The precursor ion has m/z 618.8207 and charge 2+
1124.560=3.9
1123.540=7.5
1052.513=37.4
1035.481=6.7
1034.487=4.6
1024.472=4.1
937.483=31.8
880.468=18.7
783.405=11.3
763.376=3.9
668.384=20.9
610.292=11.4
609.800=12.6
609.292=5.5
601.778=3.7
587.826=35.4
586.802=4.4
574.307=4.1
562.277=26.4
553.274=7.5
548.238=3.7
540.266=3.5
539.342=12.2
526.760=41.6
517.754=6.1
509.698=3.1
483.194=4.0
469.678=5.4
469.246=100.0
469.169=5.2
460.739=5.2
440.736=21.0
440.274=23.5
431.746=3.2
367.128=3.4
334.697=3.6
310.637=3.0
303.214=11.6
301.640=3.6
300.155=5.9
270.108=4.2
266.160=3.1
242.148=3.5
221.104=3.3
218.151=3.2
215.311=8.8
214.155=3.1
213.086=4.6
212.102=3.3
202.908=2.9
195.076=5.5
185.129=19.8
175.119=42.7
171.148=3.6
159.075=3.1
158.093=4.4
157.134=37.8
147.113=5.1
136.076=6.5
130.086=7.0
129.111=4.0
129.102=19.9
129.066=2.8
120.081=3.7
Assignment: LADGPDEVHKR
Reliability: 99%
Other contenders: none close
Mods: none; Elemental formula: C52H85N17O18; Monoisotopic mass: 1235.6258 Da; Error: +0.8 ppm; Bonds covered: 10 of 10; Stretches of unproven order: none
Identified fragments: a2 at 157.134, y1-NH3 at 158.093, y1 at 175.119, b2 at 185.129, internal-PD at 213.086, internal-HK at 266.160, internal-DGP at 270.108, b3 at 300.155, y2 at 303.214, y5^2 at 334.697, y3 at 440.274, y7^2 at 440.736, y8^2 at 469.246, y9-H2O^2 at 517.754, y9^2 at 526.760, y4 at 539.342, y10-H2O^2 at 553.274, y10^2 at 562.277, y5 at 668.384, y6 at 783.405, y7 at 880.468, y8 at 937.483, y9-NH3 at 1035.481, y9 at 1052.513, y10 at 1123.540

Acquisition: Digestion of the proteins employed trypsin. Acquisition: HCD on Q Exactive HF.